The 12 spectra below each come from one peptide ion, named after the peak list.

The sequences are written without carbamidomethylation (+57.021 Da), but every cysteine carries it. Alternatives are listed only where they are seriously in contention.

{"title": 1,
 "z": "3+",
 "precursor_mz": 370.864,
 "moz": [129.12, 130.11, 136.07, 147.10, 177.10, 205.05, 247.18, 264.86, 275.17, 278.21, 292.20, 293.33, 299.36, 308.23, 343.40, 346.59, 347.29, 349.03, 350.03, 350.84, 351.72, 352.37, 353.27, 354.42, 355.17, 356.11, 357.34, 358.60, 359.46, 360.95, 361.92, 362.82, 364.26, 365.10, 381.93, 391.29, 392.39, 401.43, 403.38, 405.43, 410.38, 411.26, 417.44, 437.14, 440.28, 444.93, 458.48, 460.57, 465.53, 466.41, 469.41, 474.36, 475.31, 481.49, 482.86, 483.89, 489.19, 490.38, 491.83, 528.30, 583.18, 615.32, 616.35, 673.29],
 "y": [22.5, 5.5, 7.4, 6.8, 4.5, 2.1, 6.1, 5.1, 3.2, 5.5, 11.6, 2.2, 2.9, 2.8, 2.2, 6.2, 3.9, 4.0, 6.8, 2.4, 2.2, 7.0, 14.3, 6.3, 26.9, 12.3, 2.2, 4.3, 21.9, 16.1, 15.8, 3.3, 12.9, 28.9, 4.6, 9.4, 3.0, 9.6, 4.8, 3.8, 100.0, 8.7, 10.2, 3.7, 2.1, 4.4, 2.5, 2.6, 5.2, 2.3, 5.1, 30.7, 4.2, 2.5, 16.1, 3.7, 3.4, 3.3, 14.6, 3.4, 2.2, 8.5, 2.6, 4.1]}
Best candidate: YKGFSHIMK
ID confidence: almost certain, 99%
Next best: none found
Explained peaks: 129.12 y1-H2O; 147.10 y1; 278.21 y2; 292.20 b2 or b5^2+; 360.95 b6^2+; 365.10 parent-H2O^3+; 391.29 y3; 392.39 y3 isotope; 401.43 y7-H2O^2+; 410.38 y7^2+; 417.44 b7^2+; 474.36 y8^2+; 482.86 b8^2+; 528.30 y4; 615.32 y5; 616.35 y5 isotope

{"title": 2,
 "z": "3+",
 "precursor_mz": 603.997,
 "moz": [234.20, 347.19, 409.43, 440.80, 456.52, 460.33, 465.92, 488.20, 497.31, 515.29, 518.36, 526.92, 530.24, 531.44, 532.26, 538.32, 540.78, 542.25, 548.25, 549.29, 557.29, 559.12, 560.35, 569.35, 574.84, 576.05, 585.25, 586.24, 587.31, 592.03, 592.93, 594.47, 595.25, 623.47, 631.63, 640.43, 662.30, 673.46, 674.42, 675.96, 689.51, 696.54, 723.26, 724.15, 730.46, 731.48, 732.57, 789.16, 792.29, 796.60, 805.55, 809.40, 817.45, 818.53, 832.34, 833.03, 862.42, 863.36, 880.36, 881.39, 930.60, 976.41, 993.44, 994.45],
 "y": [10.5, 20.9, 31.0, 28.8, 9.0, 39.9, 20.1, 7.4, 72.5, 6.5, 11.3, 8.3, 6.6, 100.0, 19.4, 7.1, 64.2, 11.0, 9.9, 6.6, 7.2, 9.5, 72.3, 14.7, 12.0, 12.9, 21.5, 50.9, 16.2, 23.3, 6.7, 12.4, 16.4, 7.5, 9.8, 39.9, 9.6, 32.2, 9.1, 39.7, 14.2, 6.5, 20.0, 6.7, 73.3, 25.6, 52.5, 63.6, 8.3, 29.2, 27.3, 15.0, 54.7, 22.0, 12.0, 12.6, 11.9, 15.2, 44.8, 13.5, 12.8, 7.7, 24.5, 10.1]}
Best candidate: LSFAENFALSGAAAIISK
ID confidence: almost certain, 99%
Next best: none found
Explained peaks: 234.20 y2; 347.19 y3; 409.43 y9^2+; 460.33 y4; 465.92 y10^2+; 488.20 b9-H2O^2+; 497.31 b9^2+; 530.24 b5-H2O; 531.44 y5; 532.26 y5 isotope; 540.78 b10^2+; 548.25 b5; 560.35 b11-H2O^2+; 569.35 b11^2+; 574.84 y12^2+; 640.43 b13^2+; 662.30 b6; 673.46 y7; 674.42 y7 isotope; 675.96 b14^2+; 696.54 y14^2+; 730.46 y8; 731.48 y8 isotope; 732.57 b15^2+; 789.16 b16^2+; 796.60 y16-H2O^2+; 805.55 y16^2+; 809.40 b7; 817.45 y9; 818.53 y9 isotope; 832.34 b17^2+; 862.42 b8-H2O; 863.36 b8-NH3; 880.36 b8; 881.39 b8 isotope; 930.60 y10; 976.41 b9-NH3; 993.44 b9; 994.45 b9 isotope

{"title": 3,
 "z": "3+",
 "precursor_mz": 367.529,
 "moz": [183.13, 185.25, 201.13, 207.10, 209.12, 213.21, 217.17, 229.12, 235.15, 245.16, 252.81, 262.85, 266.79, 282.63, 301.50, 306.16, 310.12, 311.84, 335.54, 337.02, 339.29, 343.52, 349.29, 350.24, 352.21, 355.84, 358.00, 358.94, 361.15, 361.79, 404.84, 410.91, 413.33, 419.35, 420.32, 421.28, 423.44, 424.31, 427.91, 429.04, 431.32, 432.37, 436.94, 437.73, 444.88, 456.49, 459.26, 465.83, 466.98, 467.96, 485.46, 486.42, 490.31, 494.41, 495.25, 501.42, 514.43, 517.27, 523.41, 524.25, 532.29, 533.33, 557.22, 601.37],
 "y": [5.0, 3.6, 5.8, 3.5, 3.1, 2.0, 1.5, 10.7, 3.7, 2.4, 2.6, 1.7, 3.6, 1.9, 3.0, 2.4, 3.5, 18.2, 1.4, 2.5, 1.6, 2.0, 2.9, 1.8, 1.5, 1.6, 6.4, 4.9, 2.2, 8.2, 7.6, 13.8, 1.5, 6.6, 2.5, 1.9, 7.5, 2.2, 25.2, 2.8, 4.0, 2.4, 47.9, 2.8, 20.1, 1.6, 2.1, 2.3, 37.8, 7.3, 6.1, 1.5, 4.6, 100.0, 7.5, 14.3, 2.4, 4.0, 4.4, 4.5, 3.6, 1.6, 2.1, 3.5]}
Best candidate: LDEAAGLFHK
ID confidence: almost certain, 99%
Next best: none found
Explained peaks: 229.12 b2; 361.79 parent-H2O^3+; 427.91 y8-H2O^2+; 431.32 y3; 436.94 y8^2+; 494.41 y9^2+; 557.22 b6; 601.37 y5

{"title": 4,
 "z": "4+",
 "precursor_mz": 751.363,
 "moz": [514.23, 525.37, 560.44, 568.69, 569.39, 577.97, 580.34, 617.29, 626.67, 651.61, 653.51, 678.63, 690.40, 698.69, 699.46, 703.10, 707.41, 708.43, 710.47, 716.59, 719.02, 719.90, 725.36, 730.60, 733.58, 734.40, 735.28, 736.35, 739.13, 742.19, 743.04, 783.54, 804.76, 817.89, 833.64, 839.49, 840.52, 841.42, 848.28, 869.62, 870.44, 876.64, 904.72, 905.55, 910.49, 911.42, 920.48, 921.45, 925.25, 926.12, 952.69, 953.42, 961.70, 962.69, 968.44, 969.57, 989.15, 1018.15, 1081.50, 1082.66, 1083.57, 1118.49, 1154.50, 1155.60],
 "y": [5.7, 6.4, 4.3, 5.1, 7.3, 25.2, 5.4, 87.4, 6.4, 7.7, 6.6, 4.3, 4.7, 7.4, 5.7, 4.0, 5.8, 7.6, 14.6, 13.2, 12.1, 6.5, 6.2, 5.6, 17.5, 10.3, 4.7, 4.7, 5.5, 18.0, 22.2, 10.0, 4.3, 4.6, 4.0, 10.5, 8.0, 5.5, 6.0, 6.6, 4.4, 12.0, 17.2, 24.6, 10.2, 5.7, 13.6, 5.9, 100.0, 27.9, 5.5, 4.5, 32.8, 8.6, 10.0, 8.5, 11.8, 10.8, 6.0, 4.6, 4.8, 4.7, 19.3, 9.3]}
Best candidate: MLGNHDKTEGAPGEGGDAALLEEGGALHGAK
ID confidence: almost certain, 99%
Next best: none found
Explained peaks: 525.37 y5; 577.97 b11^2+; 617.29 y20^3+; 653.51 y7; 710.47 y8; 783.54 y17^2+; 839.49 y9; 876.64 y19^2+; 910.49 b28^3+; 920.48 y29^3+; 925.25 y20^2+; 961.70 b20^2+; 968.44 y10; 989.15 y22^2+; 1018.15 b21^2+; 1081.50 y11; 1083.57 b10; 1154.50 b11; 1155.60 b11 isotope

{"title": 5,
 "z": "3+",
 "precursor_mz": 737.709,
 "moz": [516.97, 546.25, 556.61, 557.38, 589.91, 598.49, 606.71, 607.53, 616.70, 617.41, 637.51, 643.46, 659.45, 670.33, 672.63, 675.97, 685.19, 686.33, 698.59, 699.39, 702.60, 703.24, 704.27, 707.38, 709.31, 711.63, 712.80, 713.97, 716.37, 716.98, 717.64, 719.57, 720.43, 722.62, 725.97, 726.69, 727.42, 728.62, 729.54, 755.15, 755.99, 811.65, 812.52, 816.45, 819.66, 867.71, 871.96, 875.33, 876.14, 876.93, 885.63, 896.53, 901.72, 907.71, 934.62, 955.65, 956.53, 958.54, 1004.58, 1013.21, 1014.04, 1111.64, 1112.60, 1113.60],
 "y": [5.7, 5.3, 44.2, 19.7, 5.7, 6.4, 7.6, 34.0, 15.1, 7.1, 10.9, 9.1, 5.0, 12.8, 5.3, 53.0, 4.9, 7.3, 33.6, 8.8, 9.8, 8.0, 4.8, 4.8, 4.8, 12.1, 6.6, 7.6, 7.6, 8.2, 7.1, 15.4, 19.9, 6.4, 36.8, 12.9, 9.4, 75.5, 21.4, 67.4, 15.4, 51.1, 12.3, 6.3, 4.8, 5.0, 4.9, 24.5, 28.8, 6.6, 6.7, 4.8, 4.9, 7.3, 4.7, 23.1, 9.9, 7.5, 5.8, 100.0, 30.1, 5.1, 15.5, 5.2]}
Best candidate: GEDCQIIYSIFNKPTINAK
ID confidence: almost certain, 99%
Next best: none found
Explained peaks: 516.97 y9^2+; 546.25 y5; 616.70 y11^2+; 637.51 y16^3+; 643.46 y6; 675.97 y17^3+; 698.59 y12^2+; 703.24 b6; 755.15 y13^2+; 811.65 y14^2+; 816.45 b7; 885.63 y8; 955.65 y16^2+; 1013.21 y17^2+

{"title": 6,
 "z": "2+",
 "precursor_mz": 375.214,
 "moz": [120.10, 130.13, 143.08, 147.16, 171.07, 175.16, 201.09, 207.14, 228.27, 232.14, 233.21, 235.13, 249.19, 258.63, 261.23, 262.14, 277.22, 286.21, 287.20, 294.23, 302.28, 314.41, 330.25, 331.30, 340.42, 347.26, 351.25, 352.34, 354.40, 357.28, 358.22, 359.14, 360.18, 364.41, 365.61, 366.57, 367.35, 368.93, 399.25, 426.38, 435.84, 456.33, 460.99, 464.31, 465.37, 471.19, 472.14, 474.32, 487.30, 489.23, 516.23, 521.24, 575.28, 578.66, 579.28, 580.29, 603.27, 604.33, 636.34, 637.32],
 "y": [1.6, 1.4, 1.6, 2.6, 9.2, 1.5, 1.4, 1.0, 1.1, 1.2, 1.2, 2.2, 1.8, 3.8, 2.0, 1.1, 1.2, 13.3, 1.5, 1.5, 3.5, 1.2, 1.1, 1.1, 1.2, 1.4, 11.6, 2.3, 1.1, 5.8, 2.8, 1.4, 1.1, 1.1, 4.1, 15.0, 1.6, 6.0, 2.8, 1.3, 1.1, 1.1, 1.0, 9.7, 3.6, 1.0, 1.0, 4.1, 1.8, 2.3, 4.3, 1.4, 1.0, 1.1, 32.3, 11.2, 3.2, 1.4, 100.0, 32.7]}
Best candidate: IGDIGFK
ID confidence: almost certain, 99%
Next best: none found
Explained peaks: 147.16 y1; 171.07 b2; 286.21 b3; 351.25 y3; 352.34 y3 isotope; 399.25 b4; 464.31 y4; 465.37 y4 isotope; 579.28 y5; 580.29 y5 isotope; 603.27 b6; 604.33 b6 isotope; 636.34 y6; 637.32 y6 isotope

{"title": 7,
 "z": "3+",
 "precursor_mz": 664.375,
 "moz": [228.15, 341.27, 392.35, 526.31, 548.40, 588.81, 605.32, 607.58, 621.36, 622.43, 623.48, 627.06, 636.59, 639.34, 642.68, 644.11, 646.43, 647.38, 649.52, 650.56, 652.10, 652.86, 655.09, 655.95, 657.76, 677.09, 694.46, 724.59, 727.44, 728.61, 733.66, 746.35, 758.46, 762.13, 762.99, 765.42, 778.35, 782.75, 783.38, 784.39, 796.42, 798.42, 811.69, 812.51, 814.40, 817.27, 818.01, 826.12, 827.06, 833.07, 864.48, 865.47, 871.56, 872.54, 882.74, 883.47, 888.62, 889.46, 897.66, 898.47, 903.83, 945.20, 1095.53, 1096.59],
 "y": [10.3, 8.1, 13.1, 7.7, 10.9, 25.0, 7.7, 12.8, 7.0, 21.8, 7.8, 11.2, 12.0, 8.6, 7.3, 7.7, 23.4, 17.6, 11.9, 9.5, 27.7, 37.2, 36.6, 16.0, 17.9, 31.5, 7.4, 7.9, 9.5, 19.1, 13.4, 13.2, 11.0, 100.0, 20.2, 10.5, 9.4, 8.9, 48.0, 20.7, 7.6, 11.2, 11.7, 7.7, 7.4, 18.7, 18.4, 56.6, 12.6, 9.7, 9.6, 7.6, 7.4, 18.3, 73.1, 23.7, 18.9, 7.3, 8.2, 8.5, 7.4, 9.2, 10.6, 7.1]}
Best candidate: LNLQGIPVLFIPGNSGSHK
ID confidence: highly likely, 90%
Next best: none found
Explained peaks: 228.15 b2; 341.27 b3; 392.35 y8^2+; 526.31 b5; 548.40 b10^2+; 588.81 y17^3+; 621.36 b6-H2O; 622.43 b6-NH3; 623.48 b6-NH3 isotope; 639.34 b6; 677.09 y13^2+; 724.59 y14-H2O^2+; 733.66 y14^2+; 762.13 y15^2+; 765.42 y8-H2O; 782.75 b15^2+; 783.38 y8; 784.39 y8 isotope; 826.12 y16^2+; 882.74 y17^2+; 1095.53 b10; 1096.59 b10 isotope

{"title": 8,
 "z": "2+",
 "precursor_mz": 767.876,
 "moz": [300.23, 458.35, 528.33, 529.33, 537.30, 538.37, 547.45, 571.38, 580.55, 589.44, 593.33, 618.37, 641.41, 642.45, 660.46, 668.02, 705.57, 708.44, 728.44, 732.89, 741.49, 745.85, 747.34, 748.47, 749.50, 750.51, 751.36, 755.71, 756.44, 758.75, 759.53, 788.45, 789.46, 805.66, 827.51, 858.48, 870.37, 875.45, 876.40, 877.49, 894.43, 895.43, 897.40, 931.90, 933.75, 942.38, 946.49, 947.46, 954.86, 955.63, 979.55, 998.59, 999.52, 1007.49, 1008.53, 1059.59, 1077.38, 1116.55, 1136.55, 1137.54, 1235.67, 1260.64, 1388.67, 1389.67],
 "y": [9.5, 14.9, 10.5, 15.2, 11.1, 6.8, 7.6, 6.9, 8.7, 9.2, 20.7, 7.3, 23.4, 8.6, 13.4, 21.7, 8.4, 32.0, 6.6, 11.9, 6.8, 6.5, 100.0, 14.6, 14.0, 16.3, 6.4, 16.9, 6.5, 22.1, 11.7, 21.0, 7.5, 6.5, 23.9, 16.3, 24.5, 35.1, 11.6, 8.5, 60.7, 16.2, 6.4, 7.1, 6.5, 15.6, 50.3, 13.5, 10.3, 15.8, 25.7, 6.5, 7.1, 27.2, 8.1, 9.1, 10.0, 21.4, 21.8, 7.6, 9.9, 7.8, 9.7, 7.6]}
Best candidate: AEVVELWDGNFQK
ID confidence: almost certain, 99%
Next best: none found
Explained peaks: 300.23 b3; 528.33 b5; 593.33 y5; 618.37 y10^2+; 641.41 b6; 642.45 b6 isotope; 668.02 y11^2+; 708.44 y6; 758.75 parent-H2O^2+; 827.51 b7; 894.43 y7; 895.43 y7 isotope; 942.38 b8; 999.52 b9; 1007.49 y8; 1008.53 y8 isotope; 1136.55 y9; 1137.54 y9 isotope; 1235.67 y10; 1260.64 b11; 1388.67 b12; 1389.67 b12 isotope

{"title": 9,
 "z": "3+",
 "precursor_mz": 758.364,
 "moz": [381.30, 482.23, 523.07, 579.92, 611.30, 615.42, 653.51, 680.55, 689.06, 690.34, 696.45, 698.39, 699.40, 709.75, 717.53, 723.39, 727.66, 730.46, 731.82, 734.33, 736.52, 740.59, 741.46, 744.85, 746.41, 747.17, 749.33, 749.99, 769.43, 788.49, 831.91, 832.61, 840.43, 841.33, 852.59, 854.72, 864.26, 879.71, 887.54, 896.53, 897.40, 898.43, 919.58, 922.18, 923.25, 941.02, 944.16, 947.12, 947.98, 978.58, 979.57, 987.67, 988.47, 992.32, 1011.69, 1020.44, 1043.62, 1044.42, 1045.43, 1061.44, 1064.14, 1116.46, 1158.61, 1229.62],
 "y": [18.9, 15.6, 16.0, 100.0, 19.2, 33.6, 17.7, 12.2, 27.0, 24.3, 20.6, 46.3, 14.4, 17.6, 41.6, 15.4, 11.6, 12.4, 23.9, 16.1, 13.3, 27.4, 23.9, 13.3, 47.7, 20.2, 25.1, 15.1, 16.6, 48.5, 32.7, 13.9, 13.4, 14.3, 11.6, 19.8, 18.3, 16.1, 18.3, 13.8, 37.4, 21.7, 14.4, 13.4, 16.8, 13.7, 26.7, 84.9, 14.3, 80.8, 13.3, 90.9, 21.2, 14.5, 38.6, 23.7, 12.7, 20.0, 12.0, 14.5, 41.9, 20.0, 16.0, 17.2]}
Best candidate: DAISCGVNEVAIFGAASETFSK
ID confidence: almost certain, 99%
Next best: none found
Explained peaks: 381.30 y3; 482.23 y4; 611.30 y5; 689.06 b13^2+; 698.39 y6; 699.40 y6 isotope; 717.53 b14^2+; 769.43 y7; 788.49 b16^2+; 831.91 b17^2+; 840.43 y8; 864.26 y17^2+; 887.54 b18-H2O^2+; 896.53 b18^2+; 897.40 y9; 898.43 y9 isotope; 944.16 y18^2+; 947.12 b19^2+; 987.67 y19^2+; 1011.69 b20-H2O^2+; 1020.44 b20^2+; 1044.42 y10; 1064.14 b21^2+; 1116.46 b11; 1229.62 b12

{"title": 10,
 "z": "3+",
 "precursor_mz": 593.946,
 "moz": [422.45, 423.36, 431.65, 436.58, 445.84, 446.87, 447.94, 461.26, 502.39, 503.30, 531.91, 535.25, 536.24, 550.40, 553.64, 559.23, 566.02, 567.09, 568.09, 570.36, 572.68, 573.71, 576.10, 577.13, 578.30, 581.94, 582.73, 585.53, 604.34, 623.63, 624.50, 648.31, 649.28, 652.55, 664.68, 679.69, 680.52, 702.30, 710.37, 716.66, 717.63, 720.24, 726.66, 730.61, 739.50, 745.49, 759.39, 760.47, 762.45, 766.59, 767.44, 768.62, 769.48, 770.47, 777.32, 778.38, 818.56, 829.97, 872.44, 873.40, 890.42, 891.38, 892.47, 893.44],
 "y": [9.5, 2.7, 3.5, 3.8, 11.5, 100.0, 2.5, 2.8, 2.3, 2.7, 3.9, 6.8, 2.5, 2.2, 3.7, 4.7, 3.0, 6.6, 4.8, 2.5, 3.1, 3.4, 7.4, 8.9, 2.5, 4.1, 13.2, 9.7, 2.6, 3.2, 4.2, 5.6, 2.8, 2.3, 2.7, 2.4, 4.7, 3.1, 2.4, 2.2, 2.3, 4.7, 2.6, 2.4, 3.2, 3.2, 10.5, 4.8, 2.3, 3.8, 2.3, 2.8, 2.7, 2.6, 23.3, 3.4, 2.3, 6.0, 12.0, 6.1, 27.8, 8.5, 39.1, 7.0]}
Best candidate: GLGTDEDAMIEILCSR
ID confidence: almost certain, 99%
Next best: none found
Explained peaks: 422.45 y3; 423.36 y3 isotope; 445.84 b9^2+ or y7^2+; 535.25 y4; 536.24 y4 isotope; 648.31 y5; 649.28 y5 isotope; 759.39 b8 or y6-H2O; 777.32 y6; 778.38 y6 isotope; 872.44 y7-H2O or b9-H2O; 890.42 y7 or b9

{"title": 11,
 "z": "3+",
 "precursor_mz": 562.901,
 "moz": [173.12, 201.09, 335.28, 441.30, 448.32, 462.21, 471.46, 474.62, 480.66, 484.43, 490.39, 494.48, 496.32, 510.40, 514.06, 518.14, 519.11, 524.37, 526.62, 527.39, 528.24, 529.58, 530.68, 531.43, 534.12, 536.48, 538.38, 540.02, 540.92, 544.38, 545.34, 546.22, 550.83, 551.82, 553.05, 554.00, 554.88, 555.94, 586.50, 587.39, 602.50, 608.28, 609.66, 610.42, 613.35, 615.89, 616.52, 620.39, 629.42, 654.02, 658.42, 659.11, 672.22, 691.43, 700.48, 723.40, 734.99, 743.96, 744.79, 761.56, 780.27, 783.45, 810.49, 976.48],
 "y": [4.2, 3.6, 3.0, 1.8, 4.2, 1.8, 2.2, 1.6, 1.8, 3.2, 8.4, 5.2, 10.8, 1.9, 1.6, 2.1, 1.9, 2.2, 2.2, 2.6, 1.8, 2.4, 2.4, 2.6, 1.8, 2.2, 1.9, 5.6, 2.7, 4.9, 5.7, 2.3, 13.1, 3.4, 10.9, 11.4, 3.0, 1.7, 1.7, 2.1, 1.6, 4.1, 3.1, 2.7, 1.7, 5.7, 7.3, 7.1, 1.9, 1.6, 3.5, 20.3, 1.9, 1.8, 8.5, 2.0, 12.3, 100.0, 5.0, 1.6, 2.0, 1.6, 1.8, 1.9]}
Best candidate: SLSCDKDTGDCICR
ID confidence: almost certain, 99%
Next best: none found
Explained peaks: 173.12 a2; 201.09 b2; 335.28 y2; 496.32 y12^3+; 545.34 b5-H2O; 546.22 b5-H2O isotope; 554.00 y9-H2O^2+; 608.28 y4; 700.48 y11^2+; 734.99 y12-H2O^2+; 743.96 y12^2+; 780.27 y6

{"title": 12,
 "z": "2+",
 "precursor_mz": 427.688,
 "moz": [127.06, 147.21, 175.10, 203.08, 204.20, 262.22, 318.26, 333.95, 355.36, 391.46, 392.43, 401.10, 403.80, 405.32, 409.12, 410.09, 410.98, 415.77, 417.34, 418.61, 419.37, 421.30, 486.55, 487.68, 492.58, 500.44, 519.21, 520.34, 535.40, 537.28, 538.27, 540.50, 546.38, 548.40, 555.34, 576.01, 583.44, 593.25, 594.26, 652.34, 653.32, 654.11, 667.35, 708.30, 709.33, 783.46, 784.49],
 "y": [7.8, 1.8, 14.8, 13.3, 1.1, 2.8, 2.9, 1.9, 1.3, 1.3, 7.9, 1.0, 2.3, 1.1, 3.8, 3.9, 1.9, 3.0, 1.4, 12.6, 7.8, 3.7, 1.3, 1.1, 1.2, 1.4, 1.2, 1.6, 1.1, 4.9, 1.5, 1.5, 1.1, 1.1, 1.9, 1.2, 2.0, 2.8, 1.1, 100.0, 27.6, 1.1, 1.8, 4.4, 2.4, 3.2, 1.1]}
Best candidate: AMDQFDK
ID confidence: almost certain, 99%
Next best: none found
Explained peaks: 175.10 a2; 203.08 b2; 262.22 y2; 392.43 y6^2+; 409.12 y3; 418.61 parent-H2O^2+; 537.28 y4; 538.27 y4 isotope; 593.25 b5; 594.26 b5 isotope; 652.34 y5; 653.32 y5 isotope; 708.30 b6; 709.33 b6 isotope; 783.46 y6; 784.49 y6 isotope

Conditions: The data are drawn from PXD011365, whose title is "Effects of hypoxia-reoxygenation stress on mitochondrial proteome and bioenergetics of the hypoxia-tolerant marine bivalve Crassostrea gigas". In terms of species, the sample is from Magallana gigas. Digestion: trypsin. Fragment tolerance: 0.5 m/z.